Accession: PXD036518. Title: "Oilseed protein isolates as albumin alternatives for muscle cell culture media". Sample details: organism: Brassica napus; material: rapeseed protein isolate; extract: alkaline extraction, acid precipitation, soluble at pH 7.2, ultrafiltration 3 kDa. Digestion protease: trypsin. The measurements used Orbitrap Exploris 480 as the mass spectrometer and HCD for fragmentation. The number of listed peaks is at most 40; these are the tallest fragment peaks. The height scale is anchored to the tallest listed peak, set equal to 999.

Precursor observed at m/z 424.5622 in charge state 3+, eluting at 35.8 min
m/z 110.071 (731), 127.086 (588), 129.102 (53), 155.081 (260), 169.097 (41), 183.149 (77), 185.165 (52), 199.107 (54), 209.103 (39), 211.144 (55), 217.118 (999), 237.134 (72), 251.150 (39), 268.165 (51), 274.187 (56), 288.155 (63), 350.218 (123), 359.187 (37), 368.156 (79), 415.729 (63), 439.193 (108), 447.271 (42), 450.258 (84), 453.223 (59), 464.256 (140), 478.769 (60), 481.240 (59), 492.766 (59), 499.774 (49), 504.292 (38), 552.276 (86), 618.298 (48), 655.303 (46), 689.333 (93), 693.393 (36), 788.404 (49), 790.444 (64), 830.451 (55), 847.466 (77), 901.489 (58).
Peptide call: GPIVHITEHAPT
How sure: 99%
Also possible: none found
Formula: C57H90N16O17
Mass error: -1.7 ppm
Share of listed intensity explained: 78%
Observed mass: 1270.665 Da
Ions assigned: 110.071 [immonium H]; 127.086 [a2]; 155.081 [b2]; 169.097 [int AP]; 183.149 [int PI-CO]; 199.107 [y2-H2O]; 209.103 [int HA]; 211.144 [int PI]; 217.118 [y2]; 237.134 [int VH]; 251.150 [int HI]; 268.165 [b3]; 288.155 [y3]; 350.218 [int IVH]; 368.156 [int TEH]; 439.193 [int TEHA]; 447.271 [int PIVH]; 453.223 [y8(2+)]; 481.240 [int HITE]; 492.766 [b9(2+)]; 504.292 [b5]; 655.303 [y6]; 847.466 [b8]